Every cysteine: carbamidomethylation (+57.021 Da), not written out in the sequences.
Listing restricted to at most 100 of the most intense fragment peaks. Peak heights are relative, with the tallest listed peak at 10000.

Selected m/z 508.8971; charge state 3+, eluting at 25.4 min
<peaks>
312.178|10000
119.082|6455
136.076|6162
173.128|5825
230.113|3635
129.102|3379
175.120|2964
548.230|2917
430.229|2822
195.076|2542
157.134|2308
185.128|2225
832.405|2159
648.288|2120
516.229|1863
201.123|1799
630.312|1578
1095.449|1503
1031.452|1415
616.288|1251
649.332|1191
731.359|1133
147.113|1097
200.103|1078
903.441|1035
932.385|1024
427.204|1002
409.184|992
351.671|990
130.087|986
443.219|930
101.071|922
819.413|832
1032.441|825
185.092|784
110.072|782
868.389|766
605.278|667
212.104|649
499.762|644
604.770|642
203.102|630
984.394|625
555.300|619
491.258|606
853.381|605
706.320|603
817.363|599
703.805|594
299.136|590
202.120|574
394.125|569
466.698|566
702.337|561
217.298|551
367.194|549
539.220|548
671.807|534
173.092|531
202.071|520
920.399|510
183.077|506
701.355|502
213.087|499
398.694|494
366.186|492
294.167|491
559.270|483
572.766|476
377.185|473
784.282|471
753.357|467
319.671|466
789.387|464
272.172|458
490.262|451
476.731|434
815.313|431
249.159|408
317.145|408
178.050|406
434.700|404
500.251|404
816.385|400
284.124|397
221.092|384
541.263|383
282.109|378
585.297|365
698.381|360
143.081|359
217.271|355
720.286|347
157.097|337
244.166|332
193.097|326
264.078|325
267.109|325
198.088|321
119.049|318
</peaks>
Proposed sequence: TQSIYDDM[Oxidation]KN[Deamidated]HR
How sure: 99%
Other contenders: none in contention
Chemical formula: C62H97N19O24S; Monoisotopic mass: 1523.6675 Da; Precursor mass error: +1.3 ppm; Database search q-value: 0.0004; Protein match: Excitatory amino acid transporter 2 (SLC1A2, P43004); Location: 519-530; Organism: Homo sapiens; Observed mass: 1523.669 Da; Residues whose order the peaks leave open: T1-Q2
Ions assigned:
- y2, 312.178
- Imm-Y, 136.076
- b2, 230.113
- y1, 175.120
- y8 2+, 548.230
- b4, 430.229
- y10 2+, 648.288
- y8-CH4SO 2+, 516.229
- y8, 1095.449
- y8-CH4SO, 1031.452
- y10-CH4SO 2+, 616.288
- y7, 932.385
- y3, 427.204
- y6 2+, 409.184
- y5 2+, 351.671
- Imm-Q, 101.071
- Imm-H, 110.072
- y7-CH4SO, 868.389
- y9 2+ isotope, 605.278
- b2-H2O, 212.104
- y9 2+, 604.770
- y4, 555.300
- y6, 817.363
- y11-NH3 2+, 703.805
- b3-H2O, 299.136
- a2, 202.120
- int(YDD), 394.125
- y7 2+, 466.698
- y5, 702.337
- y8-H2O 2+, 539.220
- b2-NH3, 213.087
- y2-H2O, 294.167
- y6-CH4SO 2+, 377.185
- y5-CH4SO 2+, 319.671
- b3, 317.145
- y7-CH4SO 2+, 434.700

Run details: organism=Homo sapiens. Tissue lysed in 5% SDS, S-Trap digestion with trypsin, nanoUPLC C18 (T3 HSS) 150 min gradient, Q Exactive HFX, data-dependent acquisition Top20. Sample conditions: material: brain tissue; clinical group: idiopathic Parkinson's disease. The enzyme used for digestion was trypsin. Note that fragmentation was by HCD.